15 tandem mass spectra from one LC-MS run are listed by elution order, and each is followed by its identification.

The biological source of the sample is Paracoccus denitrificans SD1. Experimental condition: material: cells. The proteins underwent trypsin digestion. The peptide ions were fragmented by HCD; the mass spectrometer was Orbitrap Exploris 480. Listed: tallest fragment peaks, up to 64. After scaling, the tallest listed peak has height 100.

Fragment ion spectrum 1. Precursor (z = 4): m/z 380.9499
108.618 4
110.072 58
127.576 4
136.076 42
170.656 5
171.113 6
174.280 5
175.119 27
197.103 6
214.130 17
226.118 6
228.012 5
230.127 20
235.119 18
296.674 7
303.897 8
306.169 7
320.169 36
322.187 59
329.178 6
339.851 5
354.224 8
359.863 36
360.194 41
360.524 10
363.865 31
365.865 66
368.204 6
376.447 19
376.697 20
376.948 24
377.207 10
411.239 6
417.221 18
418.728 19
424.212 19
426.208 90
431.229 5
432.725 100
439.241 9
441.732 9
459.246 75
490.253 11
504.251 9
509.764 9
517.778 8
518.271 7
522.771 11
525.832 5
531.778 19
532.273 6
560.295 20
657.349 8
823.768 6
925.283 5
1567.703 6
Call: RGPDGRPQPTHFR
Confidence: 99%
Mods: none | Source protein: DUF2849 domain-containing protein (Pden_0654, A1AZS2) | Location: 90-102
Marked peaks: {"110.072": "imm(H)", "175.119": "y1", "197.103": "b2-NH3", "214.130": "b2", "226.118": "internal PQ", "230.127": "y3++", "320.169": "b6++", "322.187": "y2", "329.178": "y5++", "365.865": "y9+++", "376.447": "prec-H2O++++", "376.697": "prec-NH3++++", "376.948": "prec-NH3++++ iso1", "424.212": "b8-NH3++", "426.208": "b4", "432.725": "b8++", "439.241": "internal GRPQ", "441.732": "y7++", "459.246": "y3", "522.771": "b10-H2O++", "531.778": "b10++", "560.295": "y4", "657.349": "y5"}

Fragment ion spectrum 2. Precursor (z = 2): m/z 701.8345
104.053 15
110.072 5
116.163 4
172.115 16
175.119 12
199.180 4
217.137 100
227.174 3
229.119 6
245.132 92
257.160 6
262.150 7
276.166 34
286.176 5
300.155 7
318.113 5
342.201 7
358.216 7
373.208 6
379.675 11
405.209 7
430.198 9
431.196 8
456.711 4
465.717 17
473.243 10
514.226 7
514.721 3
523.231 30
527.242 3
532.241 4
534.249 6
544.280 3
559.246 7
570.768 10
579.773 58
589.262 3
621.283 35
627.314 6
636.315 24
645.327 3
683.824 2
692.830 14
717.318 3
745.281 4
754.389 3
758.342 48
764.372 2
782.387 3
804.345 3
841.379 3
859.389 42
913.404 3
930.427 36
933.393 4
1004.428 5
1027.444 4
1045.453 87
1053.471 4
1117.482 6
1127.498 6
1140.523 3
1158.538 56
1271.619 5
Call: MLIDATHSEETR
Confidence: 99%
Mods: none | Source protein: Ribonuclease E (rne, A1B6A5) | Location: 5-16
Marked peaks: {"104.053": "imm(M)", "110.072": "imm(H)", "175.119": "y1", "199.180": "internal LI-CO", "217.137": "a2", "227.174": "internal LI", "229.119": "internal ID", "245.132": "b2", "276.166": "y2", "300.155": "internal IDA", "342.201": "internal LID", "358.216": "b3", "379.675": "y6++", "405.209": "y3", "430.198": "y7++", "456.711": "y8-H2O++", "465.717": "y8++", "473.243": "b4", "514.226": "y9-H2O++", "514.721": "y9-NH3++", "523.231": "y9++", "534.249": "y4", "544.280": "b5", "570.768": "y10-H2O++", "579.773": "y10++", "621.283": "y5", "627.314": "b6-H2O", "636.315": "y11++", "645.327": "b6", "692.830": "prec-H2O++", "754.389": "a7", "758.342": "y6", "764.372": "b7-H2O", "782.387": "b7", "841.379": "y7-H2O", "859.389": "y7", "913.404": "y8-NH3", "930.427": "y8", "1027.444": "y9-H2O", "1045.453": "y9", "1127.498": "b10", "1140.523": "y10-H2O", "1158.538": "y10", "1271.619": "y11"}

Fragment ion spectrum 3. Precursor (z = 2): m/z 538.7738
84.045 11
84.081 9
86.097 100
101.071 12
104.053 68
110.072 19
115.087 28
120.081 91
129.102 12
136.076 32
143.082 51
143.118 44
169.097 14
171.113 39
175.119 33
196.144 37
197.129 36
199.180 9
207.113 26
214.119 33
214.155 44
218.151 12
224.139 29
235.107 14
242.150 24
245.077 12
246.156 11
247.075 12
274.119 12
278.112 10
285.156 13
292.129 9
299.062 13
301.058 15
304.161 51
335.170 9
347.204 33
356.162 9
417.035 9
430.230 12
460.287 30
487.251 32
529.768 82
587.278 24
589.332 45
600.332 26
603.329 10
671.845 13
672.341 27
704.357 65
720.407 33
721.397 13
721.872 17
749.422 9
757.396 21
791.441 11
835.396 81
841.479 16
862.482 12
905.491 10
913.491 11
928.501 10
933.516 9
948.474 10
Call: QLMDEITAR
Confidence: 99%
Mods: none | Source protein: ATPase AAA-2 domain protein (Pden_4012, A1B984) | Location: 352-360
Marked peaks: {"84.045": "imm(E-H2O)", "86.097": "imm(L/I)", "101.071": "a1", "104.053": "imm(M)", "175.119": "y1", "214.155": "a2", "224.139": "b2-H2O", "242.150": "b2", "245.077": "internal DE", "246.156": "y2", "247.075": "internal MD", "347.204": "y3", "356.162": "b3-NH3", "460.287": "y4", "529.768": "prec-H2O++", "589.332": "y5", "704.357": "y6", "835.396": "y7", "948.474": "y8"}
Likely co-fragmented peptide: FSGAILGPDAK, 2+, precursor 538.29. Ions: y2 218.151, b2 235.107, b3 292.129, y4 430.230, y5 487.251, y6 600.332, y9 841.479

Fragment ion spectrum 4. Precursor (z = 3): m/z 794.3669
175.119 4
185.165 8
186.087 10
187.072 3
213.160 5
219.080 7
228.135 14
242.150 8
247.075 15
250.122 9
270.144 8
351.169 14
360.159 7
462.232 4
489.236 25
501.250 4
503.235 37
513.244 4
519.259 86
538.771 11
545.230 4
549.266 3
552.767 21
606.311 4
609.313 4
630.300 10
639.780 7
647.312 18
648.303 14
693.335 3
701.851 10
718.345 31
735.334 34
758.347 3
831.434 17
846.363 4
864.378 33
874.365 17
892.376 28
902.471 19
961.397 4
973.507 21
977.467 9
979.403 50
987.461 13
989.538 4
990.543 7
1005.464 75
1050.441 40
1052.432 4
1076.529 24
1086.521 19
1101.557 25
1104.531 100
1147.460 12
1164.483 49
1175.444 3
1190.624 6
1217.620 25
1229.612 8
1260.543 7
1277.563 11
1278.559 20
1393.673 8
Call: ESDGRPSYLVINADESEPATCK
Confidence: 90%
Source protein: NADH-quinone oxidoreductase chain 1 (nqo1, P29913) | Location: 72-93
Marked peaks: {"185.165": "internal LV-CO", "186.087": "internal NA", "187.072": "internal AD", "213.160": "internal LV", "228.135": "internal IN", "250.122": "y2", "270.144": "internal PAT", "351.169": "y3", "501.250": "y5-H2O", "503.235": "b9++", "519.259": "y5", "545.230": "b5", "552.767": "b10++", "609.313": "b11++", "648.303": "y6", "693.335": "b13-NH3++", "701.851": "b13++", "735.334": "y7", "846.363": "y8-H2O", "864.378": "y8", "874.365": "b8-H2O", "892.376": "b8", "961.397": "y9-H2O", "977.467": "a9", "979.403": "y9", "987.461": "b9-H2O", "1005.464": "b9", "1050.441": "y10", "1086.521": "b10-H2O", "1104.531": "b10", "1147.460": "y11-NH3", "1164.483": "y11", "1217.620": "b11", "1260.543": "y12-NH3", "1277.563": "y12"}

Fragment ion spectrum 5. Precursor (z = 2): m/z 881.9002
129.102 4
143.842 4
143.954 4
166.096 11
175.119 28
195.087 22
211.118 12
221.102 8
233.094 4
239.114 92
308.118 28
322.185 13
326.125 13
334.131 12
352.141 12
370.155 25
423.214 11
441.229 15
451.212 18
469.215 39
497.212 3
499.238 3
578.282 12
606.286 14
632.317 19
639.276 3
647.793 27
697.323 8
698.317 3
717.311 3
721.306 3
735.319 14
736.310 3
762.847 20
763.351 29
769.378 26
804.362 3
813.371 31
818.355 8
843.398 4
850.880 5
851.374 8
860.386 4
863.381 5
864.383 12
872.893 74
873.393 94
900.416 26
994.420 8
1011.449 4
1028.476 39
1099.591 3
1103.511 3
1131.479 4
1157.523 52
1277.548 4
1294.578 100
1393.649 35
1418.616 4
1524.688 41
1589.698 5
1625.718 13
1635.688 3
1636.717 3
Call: HTMVHEQMHYFFR
Confidence: 99%
Mods: none | Source protein: Citrate synthase (Pden_3716, A1B8D9) | Location: 112-124
Marked peaks: {"175.119": "y1", "211.118": "a2", "221.102": "b2-H2O", "233.094": "internal TM", "239.114": "b2", "322.185": "y2", "352.141": "b3-H2O", "370.155": "b3", "451.212": "b4-H2O", "578.282": "a5", "606.286": "b5", "632.317": "y4", "647.793": "y9++", "697.323": "y10++", "717.311": "b6-H2O", "721.306": "b11++", "735.319": "b6", "762.847": "y11++", "763.351": "y11++ iso1", "769.378": "y5", "804.362": "y12-H2O++", "813.371": "y12++", "863.381": "b7", "872.893": "prec-H2O++", "873.393": "prec-NH3++", "900.416": "y6", "994.420": "b8", "1011.449": "y7-NH3", "1028.476": "y7", "1131.479": "b9", "1157.523": "y8", "1277.548": "y9-NH3", "1294.578": "y9", "1393.649": "y10", "1524.688": "y11", "1625.718": "y12"}

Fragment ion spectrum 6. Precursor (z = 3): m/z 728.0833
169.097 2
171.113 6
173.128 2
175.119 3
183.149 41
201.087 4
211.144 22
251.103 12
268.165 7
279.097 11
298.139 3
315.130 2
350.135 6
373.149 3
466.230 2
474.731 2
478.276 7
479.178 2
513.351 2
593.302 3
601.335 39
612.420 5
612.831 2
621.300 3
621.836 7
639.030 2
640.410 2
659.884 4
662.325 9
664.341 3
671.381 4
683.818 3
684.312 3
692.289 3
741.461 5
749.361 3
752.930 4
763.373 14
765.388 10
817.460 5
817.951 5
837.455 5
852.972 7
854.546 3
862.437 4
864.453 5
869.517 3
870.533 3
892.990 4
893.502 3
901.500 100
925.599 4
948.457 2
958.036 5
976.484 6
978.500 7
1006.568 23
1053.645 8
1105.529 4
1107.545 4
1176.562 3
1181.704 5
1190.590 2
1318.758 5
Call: AVPLPAESVHQGAALEVRPLK
Confidence: 99%
Mods: none | Source protein: RNA methyltransferase, TrmH family, group 3 (Pden_3826, A1B8P8) | Location: 81-101
Marked peaks: {"169.097": "internal PA", "171.113": "b2", "183.149": "internal PL-CO", "201.087": "internal AE", "211.144": "internal PL", "268.165": "b3", "298.139": "internal PAE", "513.351": "y4", "612.420": "y5", "621.300": "internal PAESVH", "639.030": "y18+++", "659.884": "y12++", "671.381": "y19+++", "741.461": "y6", "752.930": "y14++", "817.460": "y15++", "852.972": "y16++", "854.546": "y7", "892.990": "y17-NH3++", "901.500": "y17++", "958.036": "y18++", "1006.568": "y19++", "1053.645": "y10", "1181.704": "y11", "1318.758": "y12"}

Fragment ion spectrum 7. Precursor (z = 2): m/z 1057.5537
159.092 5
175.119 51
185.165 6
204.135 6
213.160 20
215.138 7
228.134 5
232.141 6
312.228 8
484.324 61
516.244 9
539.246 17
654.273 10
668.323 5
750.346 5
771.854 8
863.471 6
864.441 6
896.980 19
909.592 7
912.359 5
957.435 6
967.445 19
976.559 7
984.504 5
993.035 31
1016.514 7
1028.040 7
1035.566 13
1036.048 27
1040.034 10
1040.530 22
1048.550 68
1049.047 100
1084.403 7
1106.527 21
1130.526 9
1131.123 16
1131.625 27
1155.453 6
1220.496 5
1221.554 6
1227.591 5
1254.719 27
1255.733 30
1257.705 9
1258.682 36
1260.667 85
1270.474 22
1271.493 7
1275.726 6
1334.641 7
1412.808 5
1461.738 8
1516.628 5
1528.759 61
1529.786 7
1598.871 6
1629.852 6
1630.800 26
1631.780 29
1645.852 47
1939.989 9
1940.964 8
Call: ERTEWHTVVIYSEPLVR
Confidence: 99%
Mods: none | Source protein: Single-stranded DNA-binding protein (Pden_3806, A1B8M8) | Location: 50-66
Marked peaks: {"159.092": "imm(W)", "175.119": "y1", "312.228": "internal VVI", "484.324": "y4", "516.244": "b4", "863.471": "y7", "976.559": "y8", "984.504": "y16-NH3++", "993.035": "y16++", "1048.550": "prec-H2O++", "1049.047": "prec-NH3++", "1257.705": "y11-H2O", "1258.682": "y11-NH3", "1275.726": "y11", "1412.808": "y12", "1598.871": "y13", "1630.800": "b13", "1939.989": "b16"}

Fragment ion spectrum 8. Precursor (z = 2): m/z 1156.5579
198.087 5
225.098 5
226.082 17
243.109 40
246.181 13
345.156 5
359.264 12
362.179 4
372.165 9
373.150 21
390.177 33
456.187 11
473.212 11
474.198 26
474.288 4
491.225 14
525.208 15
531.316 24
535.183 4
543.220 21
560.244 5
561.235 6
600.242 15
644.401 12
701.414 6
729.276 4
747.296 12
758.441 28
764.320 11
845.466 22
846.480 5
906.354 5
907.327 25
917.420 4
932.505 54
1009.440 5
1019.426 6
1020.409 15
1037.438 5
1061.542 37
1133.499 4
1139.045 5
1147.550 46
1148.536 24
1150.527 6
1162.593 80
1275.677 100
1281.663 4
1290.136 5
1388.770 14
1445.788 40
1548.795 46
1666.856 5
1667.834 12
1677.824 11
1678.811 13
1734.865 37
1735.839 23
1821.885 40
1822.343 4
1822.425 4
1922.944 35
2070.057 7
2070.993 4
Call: QNFTSGECGILTESSGGLGDIVK
Confidence: 90%
Source protein: sn-glycerol-3-phosphate-binding periplasmic protein UgpB (Pden_4190, A1B9R0) | Location: 254-276
Marked peaks: {"225.098": "b2-H2O", "226.082": "b2-NH3", "243.109": "b2", "246.181": "y2", "359.264": "y3", "362.179": "a3", "372.165": "b3-H2O", "373.150": "b3-NH3", "390.177": "b3", "473.212": "b4-H2O", "474.198": "b4-NH3", "474.288": "y4", "491.225": "b4", "531.316": "y5", "560.244": "b5-H2O", "561.235": "b5-NH3", "644.401": "y6", "701.414": "y7", "747.296": "b7-NH3", "758.441": "y8", "764.320": "b7", "845.466": "y9", "906.354": "b9-H2O", "907.327": "b9-NH3", "932.505": "y10", "1009.440": "a10", "1019.426": "b10-H2O", "1020.409": "b10-NH3", "1037.438": "b10", "1061.542": "y11", "1133.499": "b11-NH3", "1147.550": "prec-H2O++", "1150.527": "b11", "1162.593": "y12", "1275.677": "y13", "1388.770": "y14", "1445.788": "y15", "1548.795": "y16", "1677.824": "y17", "1734.865": "y18", "1821.885": "y19", "1922.944": "y20"}

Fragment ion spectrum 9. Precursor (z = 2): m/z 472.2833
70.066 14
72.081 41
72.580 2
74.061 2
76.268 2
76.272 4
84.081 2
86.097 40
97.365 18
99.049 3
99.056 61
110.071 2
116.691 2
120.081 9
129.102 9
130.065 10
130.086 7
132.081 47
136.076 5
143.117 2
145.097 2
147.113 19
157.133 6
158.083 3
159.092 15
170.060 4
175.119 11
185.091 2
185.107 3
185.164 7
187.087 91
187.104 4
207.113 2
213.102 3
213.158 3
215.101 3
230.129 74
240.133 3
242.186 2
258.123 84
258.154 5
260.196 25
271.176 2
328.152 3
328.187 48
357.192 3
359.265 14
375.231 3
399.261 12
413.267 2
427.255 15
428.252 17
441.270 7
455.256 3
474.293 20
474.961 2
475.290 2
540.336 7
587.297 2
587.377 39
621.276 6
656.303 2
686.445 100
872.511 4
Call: AWVLDVLK
Confidence: 99%
Mods: none | Source protein: Small ribosomal subunit protein uS8 (rpsH, A1B041) | Location: 34-41
Marked peaks: {"72.081": "imm(V)", "84.081": "imm(K-NH3)", "86.097": "imm(L/I)", "129.102": "y1-H2O", "130.086": "y1-NH3", "147.113": "y1", "159.092": "imm(W)", "185.164": "internal VL-CO", "213.158": "internal VL", "215.101": "internal DV", "230.129": "a2", "242.186": "y2-H2O", "258.123": "b2", "260.196": "y2", "328.187": "internal VLD", "357.192": "b3", "359.265": "y3", "427.255": "internal VLDV", "428.252": "y7-NH3++", "441.270": "internal LDVL", "474.293": "y4", "587.377": "y5", "686.445": "y6"}

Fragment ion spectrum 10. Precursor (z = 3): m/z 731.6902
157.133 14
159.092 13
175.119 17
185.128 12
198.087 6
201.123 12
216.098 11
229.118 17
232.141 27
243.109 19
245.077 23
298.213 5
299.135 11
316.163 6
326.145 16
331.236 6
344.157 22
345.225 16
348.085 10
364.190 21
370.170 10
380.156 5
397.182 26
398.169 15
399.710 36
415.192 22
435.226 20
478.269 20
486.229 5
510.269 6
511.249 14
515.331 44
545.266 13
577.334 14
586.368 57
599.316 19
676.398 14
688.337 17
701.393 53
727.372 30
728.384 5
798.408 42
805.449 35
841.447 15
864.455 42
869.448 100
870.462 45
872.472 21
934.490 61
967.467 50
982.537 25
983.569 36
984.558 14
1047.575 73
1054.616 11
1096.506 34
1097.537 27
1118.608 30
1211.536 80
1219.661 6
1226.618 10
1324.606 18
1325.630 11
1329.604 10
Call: EREALQAAIDECYDAGLLGR
Confidence: 90%
Source protein: NADH-quinone oxidoreductase chain 1 (nqo1, P29913) | Location: 132-151
Marked peaks: {"157.133": "internal AL-CO", "175.119": "y1", "185.128": "internal AL", "201.123": "internal ID-CO", "229.118": "internal ID", "232.141": "y2", "245.077": "internal DE", "345.225": "y3", "348.085": "internal DEC", "364.190": "b6++", "397.182": "b3-H2O", "398.169": "b3-NH3", "399.710": "b7++", "415.192": "b3", "435.226": "b8++", "486.229": "b4", "515.331": "y5", "586.368": "y6", "599.316": "b5", "701.393": "y7", "727.372": "b6", "798.408": "b7", "841.447": "a8", "864.455": "y8", "869.448": "b8", "967.467": "y9", "982.537": "b9", "1096.506": "y10", "1211.536": "y11", "1324.606": "y12", "1329.604": "b12"}

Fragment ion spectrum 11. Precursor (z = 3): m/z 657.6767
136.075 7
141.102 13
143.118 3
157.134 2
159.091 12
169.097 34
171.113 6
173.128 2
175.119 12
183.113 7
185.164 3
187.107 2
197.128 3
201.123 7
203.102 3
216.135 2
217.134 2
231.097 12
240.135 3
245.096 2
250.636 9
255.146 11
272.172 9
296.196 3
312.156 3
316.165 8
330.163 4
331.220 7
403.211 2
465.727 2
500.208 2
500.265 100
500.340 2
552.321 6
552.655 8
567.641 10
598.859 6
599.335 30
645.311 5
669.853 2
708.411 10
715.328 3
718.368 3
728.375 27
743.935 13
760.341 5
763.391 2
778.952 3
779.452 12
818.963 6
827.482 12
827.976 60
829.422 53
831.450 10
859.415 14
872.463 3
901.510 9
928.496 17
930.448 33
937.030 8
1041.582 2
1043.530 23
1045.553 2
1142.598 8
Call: SKGWWDVALVTEVPMPR
Confidence: 99%
Mods: none | Source protein: Lipoprotein (Pden_4100, A1B9H2) | Location: 85-101
Marked peaks: {"143.118": "internal VA-CO", "159.091": "imm(W)", "171.113": "internal VA", "173.128": "internal VT-CO", "175.119": "y1", "183.113": "internal VT-H2O", "197.128": "internal VP", "201.123": "internal VT", "203.102": "internal TE-CO", "216.135": "b2", "231.097": "internal TE", "250.636": "y4++", "255.146": "b3-H2O", "272.172": "y2", "403.211": "y3", "465.727": "b8++", "500.265": "y4", "599.335": "y5", "645.311": "b5", "728.375": "y6", "760.341": "b6", "829.422": "y7", "859.415": "b7", "928.496": "y8", "930.448": "b8", "1041.582": "y9", "1043.530": "b9", "1142.598": "b10"}

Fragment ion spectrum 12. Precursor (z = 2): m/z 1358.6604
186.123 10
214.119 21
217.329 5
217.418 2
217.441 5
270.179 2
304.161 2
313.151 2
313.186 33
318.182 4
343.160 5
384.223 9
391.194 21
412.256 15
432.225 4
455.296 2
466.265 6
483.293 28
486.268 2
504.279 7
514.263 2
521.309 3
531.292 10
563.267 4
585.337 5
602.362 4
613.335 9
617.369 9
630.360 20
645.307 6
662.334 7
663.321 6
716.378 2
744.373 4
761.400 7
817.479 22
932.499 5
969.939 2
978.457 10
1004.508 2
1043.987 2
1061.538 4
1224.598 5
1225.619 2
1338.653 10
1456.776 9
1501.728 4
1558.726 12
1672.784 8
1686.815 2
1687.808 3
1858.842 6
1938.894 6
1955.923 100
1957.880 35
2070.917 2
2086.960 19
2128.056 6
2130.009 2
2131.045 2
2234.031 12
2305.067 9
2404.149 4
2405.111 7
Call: NVVVAFMPWNGYNYEDSILISER
Confidence: 99%
Mods: none | Source protein: DNA-directed RNA polymerase subunit beta (rpoB, A1B015) | Location: 822-844
Marked peaks: {"186.123": "a2", "214.119": "b2", "270.179": "internal VVA", "304.161": "y2", "313.186": "b3", "318.182": "internal VAF", "391.194": "y3", "412.256": "b4", "455.296": "a5", "466.265": "b5-NH3", "483.293": "b5", "486.268": "y4-H2O", "504.279": "y4", "613.335": "b6-NH3", "617.369": "y5", "630.360": "b6", "744.373": "b7-NH3", "761.400": "b7", "817.479": "y7", "932.499": "y8", "969.939": "y16-NH3++", "978.457": "y16++", "1043.987": "y17++", "1061.538": "y9", "1224.598": "y10", "1338.653": "y11", "1501.728": "y12", "1558.726": "y13", "1672.784": "y14", "1858.842": "y15", "1938.894": "y16-NH3", "1955.923": "y16", "2086.960": "y17", "2234.031": "y18", "2305.067": "y19", "2404.149": "y20"}

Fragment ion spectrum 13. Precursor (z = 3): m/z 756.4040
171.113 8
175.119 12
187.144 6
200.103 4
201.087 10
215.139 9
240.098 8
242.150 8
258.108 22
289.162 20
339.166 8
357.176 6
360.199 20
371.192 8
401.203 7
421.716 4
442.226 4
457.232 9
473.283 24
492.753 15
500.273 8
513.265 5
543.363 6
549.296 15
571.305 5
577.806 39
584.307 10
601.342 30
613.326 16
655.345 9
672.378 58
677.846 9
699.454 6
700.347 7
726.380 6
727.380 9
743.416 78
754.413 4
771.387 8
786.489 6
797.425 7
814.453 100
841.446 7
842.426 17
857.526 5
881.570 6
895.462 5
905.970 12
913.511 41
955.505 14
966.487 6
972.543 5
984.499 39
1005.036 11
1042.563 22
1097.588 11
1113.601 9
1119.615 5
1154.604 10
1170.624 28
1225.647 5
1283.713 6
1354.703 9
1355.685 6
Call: LTGEVAEAAAALGAEVAAAQLANR
Confidence: 99%
Mods: none | Source protein: Cobyrinic acid a,c-diamide synthase (Pden_1306, A1B1L7) | Location: 150-173
Marked peaks: {"171.113": "internal VA", "175.119": "y1", "187.144": "a2", "200.103": "internal AQ", "201.087": "internal AE", "215.139": "b2", "240.098": "internal GAE-H2O", "242.150": "internal QL", "258.108": "internal GAE", "289.162": "y2", "357.176": "internal GEVA", "360.199": "y3", "371.192": "internal VAEA", "401.203": "b4", "473.283": "y4", "500.273": "b5", "571.305": "b6", "601.342": "y5", "672.378": "y6", "700.347": "b7", "743.416": "y7", "771.387": "b8", "797.425": "y8-NH3", "814.453": "y8", "842.426": "b9", "966.487": "b11-H2O", "984.499": "b11", "1042.563": "y10", "1097.588": "b12", "1113.601": "y11", "1154.604": "b13", "1170.624": "y12", "1225.647": "b14", "1283.713": "y13"}

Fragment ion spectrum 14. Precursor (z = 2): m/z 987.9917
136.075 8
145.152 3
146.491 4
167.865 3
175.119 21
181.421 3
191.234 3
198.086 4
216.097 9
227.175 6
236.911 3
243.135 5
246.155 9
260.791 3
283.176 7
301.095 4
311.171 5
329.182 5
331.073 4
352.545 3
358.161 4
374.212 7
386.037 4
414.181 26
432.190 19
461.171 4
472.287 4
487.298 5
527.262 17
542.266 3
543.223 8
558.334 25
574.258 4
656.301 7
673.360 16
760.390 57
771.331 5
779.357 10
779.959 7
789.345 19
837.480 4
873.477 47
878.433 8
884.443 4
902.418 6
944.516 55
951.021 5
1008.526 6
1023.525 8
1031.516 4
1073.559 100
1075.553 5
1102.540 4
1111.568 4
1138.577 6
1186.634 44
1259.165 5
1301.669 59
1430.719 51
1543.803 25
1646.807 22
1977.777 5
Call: GGTLCLEDIEALSDALQAR
Confidence: 90%
Source protein: Two component, sigma54 specific, transcriptional regulator, Fis family (Pden_2964, A1B6A4) | Location: 231-249
Marked peaks: {"175.119": "y1", "198.086": "b3-H2O", "216.097": "b3", "243.135": "internal LE", "246.155": "y2", "311.171": "b4-H2O", "329.182": "b4", "358.161": "internal LED", "374.212": "y3", "414.181": "b5-H2O", "432.190": "b5", "461.171": "internal CLED", "487.298": "y4", "527.262": "b6-H2O", "558.334": "y5", "656.301": "b7-H2O", "673.360": "y6", "760.390": "y7", "771.331": "b8-H2O", "789.345": "b8", "873.477": "y8", "902.418": "b9", "944.516": "y9", "1073.559": "y10", "1186.634": "y11", "1301.669": "y12", "1430.719": "y13", "1543.803": "y14", "1646.807": "y15"}

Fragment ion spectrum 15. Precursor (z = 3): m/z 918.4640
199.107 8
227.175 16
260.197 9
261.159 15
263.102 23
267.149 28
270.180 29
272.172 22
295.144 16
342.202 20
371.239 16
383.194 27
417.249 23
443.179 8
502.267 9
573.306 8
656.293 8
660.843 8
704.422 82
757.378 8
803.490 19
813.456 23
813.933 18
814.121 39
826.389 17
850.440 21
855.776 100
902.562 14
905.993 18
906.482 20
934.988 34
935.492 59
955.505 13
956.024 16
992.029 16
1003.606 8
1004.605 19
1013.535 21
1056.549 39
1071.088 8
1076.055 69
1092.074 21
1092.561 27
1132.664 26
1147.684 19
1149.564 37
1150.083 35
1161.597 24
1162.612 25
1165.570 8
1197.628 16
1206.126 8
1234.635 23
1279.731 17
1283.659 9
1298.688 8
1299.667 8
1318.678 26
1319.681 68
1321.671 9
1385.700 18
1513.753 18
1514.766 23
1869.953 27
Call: GMPGIDASDVALLGASHGGWTVMELLR
Confidence: 90%
Mods: none | Source protein: Dienelactone hydrolase (Pden_0643, A1AZR1) | Location: 133-159
Marked peaks: {"757.378": "y14++", "813.933": "y15++", "855.776": "y25+++", "905.993": "y17++", "955.505": "y18++", "1056.549": "y20++", "1092.074": "y21++", "1149.564": "y22++", "1161.597": "y10", "1197.628": "y23-NH3++", "1206.126": "y23++", "1234.635": "y24++", "1298.688": "y11", "1385.700": "y12", "1513.753": "y14", "1514.766": "y14 iso1"}